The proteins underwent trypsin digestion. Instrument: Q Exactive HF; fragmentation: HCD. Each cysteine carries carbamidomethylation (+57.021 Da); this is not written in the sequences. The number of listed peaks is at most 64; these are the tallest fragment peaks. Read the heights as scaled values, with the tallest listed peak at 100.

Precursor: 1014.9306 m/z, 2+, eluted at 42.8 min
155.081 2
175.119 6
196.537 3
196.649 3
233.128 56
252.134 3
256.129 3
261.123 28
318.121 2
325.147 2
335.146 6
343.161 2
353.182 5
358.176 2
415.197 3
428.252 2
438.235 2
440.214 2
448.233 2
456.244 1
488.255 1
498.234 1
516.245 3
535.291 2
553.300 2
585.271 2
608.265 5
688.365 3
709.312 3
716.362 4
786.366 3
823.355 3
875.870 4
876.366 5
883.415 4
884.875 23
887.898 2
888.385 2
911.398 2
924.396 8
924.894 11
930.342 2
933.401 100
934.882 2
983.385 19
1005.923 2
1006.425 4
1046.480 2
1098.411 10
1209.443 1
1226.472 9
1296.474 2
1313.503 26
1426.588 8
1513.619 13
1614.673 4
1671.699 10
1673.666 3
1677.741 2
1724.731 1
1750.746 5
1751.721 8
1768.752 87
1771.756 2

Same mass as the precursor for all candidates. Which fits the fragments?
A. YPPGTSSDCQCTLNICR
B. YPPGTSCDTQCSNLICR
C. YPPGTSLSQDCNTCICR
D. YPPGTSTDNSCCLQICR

C
Number of matched b and y ions: 14 for A, 14 for B, 23 for C and 14 for D.

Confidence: near certain
Assigned peaks: 175.119 [y1] | 335.146 [y2] | 448.233 [y3] | 608.265 [y4] | 709.312 [y5] | 823.355 [y6] | 983.385 [y7] | 1098.411 [y8] | 1226.472 [y9] | 1313.503 [y10] | 1426.588 [y11] | 1513.619 [y12] | 1614.673 [y13] | 1671.699 [y14] | 1768.752 [y15] | 884.875 [y15 2+] | 933.401 [y16 2+] | 261.123 [b2] | 358.176 [b3] | 415.197 [b4] | 516.245 [b5] | 716.362 [b7] | 1046.480 [b10] | 318.121 [y2-NH3] | 1209.443 [y9-NH3] | 1296.474 [y10-NH3] | 1751.721 [y15-NH3] | 875.870 [y15-H2O 2+] | 876.366 [y15-NH3 2+] | 924.396 [y16-H2O 2+] | 924.894 [y16-NH3 2+] | 498.234 [b5-H2O] | 585.271 [b6-H2O] | 233.128 [a2] | 688.365 [a7] | 1005.923 [parent-H2O 2+] | 1006.425 [parent-NH3 2+] | 155.081 [internal PG] | 252.134 [internal PPG] | 256.129 [internal PGT] | 343.161 [internal PGTS] | 353.182 [internal PPGT] | 440.214 [internal PPGTS] | 456.244 [internal PGTSL] | 553.300 [internal PPGTSL]